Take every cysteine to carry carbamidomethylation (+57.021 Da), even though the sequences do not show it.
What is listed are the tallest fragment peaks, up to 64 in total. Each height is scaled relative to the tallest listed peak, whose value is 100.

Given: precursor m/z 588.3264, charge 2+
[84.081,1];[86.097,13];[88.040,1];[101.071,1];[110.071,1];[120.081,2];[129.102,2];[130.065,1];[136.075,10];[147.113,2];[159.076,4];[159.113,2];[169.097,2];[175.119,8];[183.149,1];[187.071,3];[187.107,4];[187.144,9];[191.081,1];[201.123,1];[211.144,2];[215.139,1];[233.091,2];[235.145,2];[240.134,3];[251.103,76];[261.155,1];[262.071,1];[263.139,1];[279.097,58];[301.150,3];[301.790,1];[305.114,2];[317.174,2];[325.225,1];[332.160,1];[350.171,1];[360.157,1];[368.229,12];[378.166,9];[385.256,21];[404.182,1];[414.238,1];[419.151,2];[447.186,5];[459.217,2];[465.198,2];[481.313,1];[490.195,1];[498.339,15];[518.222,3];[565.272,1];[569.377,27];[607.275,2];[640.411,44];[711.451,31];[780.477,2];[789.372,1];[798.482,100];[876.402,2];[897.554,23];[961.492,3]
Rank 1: DYVSAAALPIR
Chance of being right: 99%
Monoisotopic mass: 1174.6346 Da | Mass error: +3.1 ppm | From protein: Proteasome inhibitor PI31 subunit (SMACR_12851, A0A8S8ZTG3) | Organism: Sordaria macrospora | Residues the ladder does not order: D1-Y2, P9-I10
Marked peaks: {"86.097": "immonium L/I", "88.040": "a1", "136.075": "immonium Y", "159.076": "internal SA", "159.113": "internal VS-CO", "169.097": "internal VS-H2O", "175.119": "y1", "183.149": "internal LP-CO", "187.107": "internal VS", "211.144": "internal LP", "235.145": "internal YV-CO", "251.103": "a2", "263.139": "internal YV", "279.097": "b2", "301.150": "internal SAAA", "350.171": "a3", "360.157": "b3-H2O", "368.229": "y3-NH3", "378.166": "b3", "385.256": "y3", "447.186": "b4-H2O", "465.198": "b4", "481.313": "y4-NH3", "498.339": "y4", "518.222": "b5-H2O", "569.377": "y5", "607.275": "b6", "640.411": "y6", "711.451": "y7", "780.477": "y8-H2O", "798.482": "y8", "897.554": "y9"}

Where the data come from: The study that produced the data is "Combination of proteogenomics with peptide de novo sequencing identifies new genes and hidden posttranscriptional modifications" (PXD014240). The biological material was derived from Sordaria macrospora. Sample details: strain: R19027 (wild type); genotype: wild type; genome: PRJNA391581; material: mycelium; time: 7 days; medium: BMM liquid medium; method: trypsin digestion, pH 8. Enzyme: trypsin.